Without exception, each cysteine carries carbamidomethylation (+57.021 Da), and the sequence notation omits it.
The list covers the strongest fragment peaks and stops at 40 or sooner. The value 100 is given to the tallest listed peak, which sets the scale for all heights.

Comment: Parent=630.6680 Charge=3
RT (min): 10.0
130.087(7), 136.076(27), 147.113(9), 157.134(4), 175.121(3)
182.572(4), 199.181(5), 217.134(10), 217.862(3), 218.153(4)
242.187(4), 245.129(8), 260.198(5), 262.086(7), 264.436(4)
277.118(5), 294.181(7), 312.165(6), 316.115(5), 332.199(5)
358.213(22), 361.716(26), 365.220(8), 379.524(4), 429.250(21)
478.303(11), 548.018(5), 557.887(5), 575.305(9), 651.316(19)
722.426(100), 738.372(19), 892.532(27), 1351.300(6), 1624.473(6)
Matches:
- ILM[Oxidation]NYFEAGLPFLAFK, 90%
Modifications: oxidation on M3
Formula: C93H136N18O22S
Calculated mass: 1888.9797 Da
Precursor mass error: +1.3 ppm
Share of listed intensity explained: 77%
Cleavages seen: 7 of 15
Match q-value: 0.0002
Protein's organism: Helicobacter pylori
Measured neutral mass: 1888.982 Da
Stretches of unproven order: I1-Y5, F6-A8, G9-L10, P11-F12
Matched peaks:
* 130.087 = y(1)-17
* 136.076 = Y immonium
* 147.113 = y(1)
* 199.181 = a(2)
* 217.134 = internal PF-28
* 245.129 = internal PF
* 262.086 = internal M[Oxidation]N
* 277.118 = internal FE
* 294.181 = y(2)
* 332.199 = internal FLA
* 358.213 = internal LPF
* 361.716 = y(6)^2+
* 365.220 = y(3)
* 429.250 = internal PFLA
* 478.303 = y(4)
* 651.316 = b(5)
* 722.426 = y(6)
* 892.532 = y(8)

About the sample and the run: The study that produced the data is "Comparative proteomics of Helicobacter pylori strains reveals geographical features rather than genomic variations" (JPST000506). The sample: organism: Helicobacter pylori. Proteolytic enzyme: trypsin.